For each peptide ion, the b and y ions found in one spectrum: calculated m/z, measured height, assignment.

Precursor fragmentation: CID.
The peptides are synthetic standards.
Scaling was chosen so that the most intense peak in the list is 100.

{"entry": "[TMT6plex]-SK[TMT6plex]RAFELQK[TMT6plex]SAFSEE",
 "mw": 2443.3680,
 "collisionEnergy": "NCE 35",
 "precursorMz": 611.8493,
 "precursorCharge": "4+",
 "mass_to_charge": [364.135, 393.241, 430.936, 473.622, 511.203, 589.358, 592.708, 621.719, 645.900, 694.421, 709.930, 710.065, 723.431, 766.446, 772.396],
 "ab": [2, 2, 1, 1, 2, 2, 12, 17, 65, 100, 2, 2, 57, 85, 3],
 "label": ["y3", "b6^3", "b7^3", "b8^3", "y4", "b6^2", "b9^3", "b10^3", "b7^2", "b12^3", "b8^2", "y14^3", "b13^3", "b14^3", "y11^2"]}

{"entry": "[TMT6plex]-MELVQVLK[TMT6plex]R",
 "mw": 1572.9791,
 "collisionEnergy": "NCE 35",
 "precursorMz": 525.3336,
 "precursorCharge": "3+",
 "mass_to_charge": [175.119, 266.692, 323.234, 361.211, 372.768, 436.798, 486.332, 490.253, 532.377, 542.874, 603.337, 607.395, 645.461, 700.441, 702.406, 744.529, 830.464, 872.588, 929.533, 971.656, 1042.617],
 "ab": [20, 1, 5, 10, 9, 9, 9, 42, 4, 65, 69, 30, 6, 100, 56, 6, 34, 7, 13, 2, 5],
 "label": ["y1", "y2^2", "y3^2", "b1", "y4^2", "y5^2", "y6^2", "b2", "y2", "y7^2", "b3", "y8^2", "y3", "b8^2", "b4", "y4", "b5", "y5", "b6", "y6", "b7"]}

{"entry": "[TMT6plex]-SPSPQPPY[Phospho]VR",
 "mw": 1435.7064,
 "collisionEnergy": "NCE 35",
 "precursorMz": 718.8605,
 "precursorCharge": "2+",
 "mass_to_charge": [274.187, 317.202, 414.255, 468.721, 501.287, 512.237, 517.217, 560.763, 598.340, 614.270, 711.323, 726.398, 823.451, 839.381, 920.504, 936.434, 1023.466, 1120.519, 1163.534, 1262.602],
 "ab": [2, 37, 6, 3, 23, 1, 3, 3, 5, 13, 100, 56, 6, 2, 1, 30, 14, 53, 3, 12],
 "label": ["y2", "b1", "b2", "y7^2", "b3", "y8^2", "y3", "y9^2", "b4", "y4", "y5", "b5", "b6", "y6", "b7", "y7", "y8", "y9", "b8", "b9"]}

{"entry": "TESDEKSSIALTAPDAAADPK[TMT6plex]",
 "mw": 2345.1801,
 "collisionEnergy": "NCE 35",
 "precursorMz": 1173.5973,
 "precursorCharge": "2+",
 "mass_to_charge": [376.276, 433.157, 473.328, 562.199, 588.355, 659.393, 685.380, 690.294, 730.430, 741.922, 773.368, 777.326, 801.467, 808.886, 828.954, 844.405, 864.358, 916.494, 937.437, 957.523, 977.442, 985.963, 1013.547, 1015.036, 1048.479, 1058.552, 1084.584, 1123.073, 1161.563, 1185.631, 1262.611, 1298.715, 1333.648, 1369.752, 1430.701, 1482.837, 1545.728, 1569.869, 1616.765, 1656.901, 1687.802, 1758.839, 1873.866, 1970.919],
 "ab": [7, 1, 100, 2, 3, 3, 4, 4, 2, 1, 9, 4, 12, 2, 4, 2, 9, 3, 1, 2, 17, 12, 30, 4, 27, 3, 19, 4, 13, 8, 18, 7, 18, 13, 1, 3, 14, 2, 3, 2, 3, 3, 60, 2],
 "label": ["y1", "b4", "y2", "b5", "y3", "y4", "y12^2", "b6", "y5", "y13^2", "b15^2", "b7", "y6", "b16^2", "y15^2", "b17^2", "b8", "y7", "b19^2", "y17^2", "b9", "b20^2", "y8", "y18^2", "b10", "y19^2", "y9", "y20^2", "b11", "y10", "b12", "y11", "b13", "y12", "b14", "y13", "b15", "y14", "b16", "y15", "b17", "b18", "b19", "b20"]}

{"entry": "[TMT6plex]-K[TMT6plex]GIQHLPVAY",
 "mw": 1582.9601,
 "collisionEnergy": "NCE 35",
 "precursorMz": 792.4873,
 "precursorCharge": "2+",
 "mass_to_charge": [350.195, 449.239, 511.829, 562.324, 568.371, 587.428, 616.898, 644.450, 666.432, 699.382, 701.950, 757.534, 885.592, 997.547, 1022.651, 1135.735],
 "ab": [2, 11, 51, 3, 100, 3, 8, 2, 46, 2, 57, 5, 9, 1, 10, 35],
 "label": ["y6^2", "y4", "b5^2", "y5", "b6^2", "b1", "b7^2", "b2", "b8^2", "y6", "b9^2", "b3", "b4", "y9", "b5", "b6"]}

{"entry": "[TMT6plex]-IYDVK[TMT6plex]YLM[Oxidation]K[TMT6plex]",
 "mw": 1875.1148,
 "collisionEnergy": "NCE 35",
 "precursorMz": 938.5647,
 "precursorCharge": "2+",
 "mass_to_charge": [343.254, 376.276, 506.318, 523.311, 539.339, 578.862, 621.345, 628.396, 636.395, 677.413, 685.910, 720.413, 750.930, 767.441, 799.459, 1077.671, 1156.716, 1240.734, 1255.785, 1353.818, 1370.812, 1500.854, 1533.875],
 "ab": [10, 27, 9, 9, 1, 2, 100, 78, 8, 7, 9, 15, 13, 17, 21, 23, 16, 14, 43, 22, 7, 8, 21],
 "label": ["b1", "y1", "b2", "y2", "b5^2", "y5^2", "b3", "y6^2", "y3", "b7^2", "y7^2", "b4", "b8^2", "y8^2", "y4", "b5", "y5", "b6", "y6", "b7", "y7", "b8", "y8"]}

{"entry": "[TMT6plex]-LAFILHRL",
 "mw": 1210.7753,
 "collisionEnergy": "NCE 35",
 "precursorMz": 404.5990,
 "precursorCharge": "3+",
 "mass_to_charge": [213.135, 269.677, 288.203, 326.219, 343.254, 399.753, 414.291, 425.262, 462.797, 538.346, 561.360, 651.430, 674.444, 787.528],
 "ab": [20, 49, 10, 13, 3, 2, 19, 100, 8, 91, 95, 7, 63, 6],
 "label": ["y3^2", "y4^2", "y2", "y5^2", "b1", "y6^2", "b2", "y3", "b6^2", "y4", "b3", "y5", "b4", "b5"]}

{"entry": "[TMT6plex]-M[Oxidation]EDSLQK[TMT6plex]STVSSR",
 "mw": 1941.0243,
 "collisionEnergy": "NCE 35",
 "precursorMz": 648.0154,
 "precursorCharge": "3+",
 "mass_to_charge": [349.183, 377.206, 448.251, 497.298, 506.248, 549.299, 561.327, 617.869, 621.275, 636.331, 653.857, 661.385, 697.374, 708.307, 718.899, 747.897, 783.420, 797.432, 821.391, 840.948, 884.464, 993.589],
 "ab": [2, 1, 1, 3, 2, 2, 4, 6, 42, 6, 3, 100, 3, 2, 12, 3, 10, 7, 1, 4, 8, 1],
 "label": ["y3", "b1", "y4", "y7^2", "b2", "y5", "y8^2", "y9^2", "b3", "y6", "b7^2", "y10^2", "b8^2", "b4", "y11^2", "b9^2", "y12^2", "b10^2", "b5", "b11^2", "b12^2", "y7"]}

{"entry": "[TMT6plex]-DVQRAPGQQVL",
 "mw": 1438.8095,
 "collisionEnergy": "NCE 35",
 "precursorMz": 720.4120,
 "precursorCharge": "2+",
 "mass_to_charge": [345.197, 444.266, 448.761, 477.272, 541.301, 572.324, 605.331, 641.362, 654.865, 712.399, 728.425, 799.462, 868.500, 953.537, 996.559, 1081.595, 1095.627, 1209.654],
 "ab": [15, 4, 1, 2, 12, 5, 100, 45, 42, 11, 9, 15, 4, 2, 6, 6, 18, 3],
 "label": ["b1", "b2", "b6^2", "b7^2", "b8^2", "b3", "b9^2", "y6", "b10^2", "y7", "b4", "b5", "y8", "b7", "y9", "b8", "y10", "b9"]}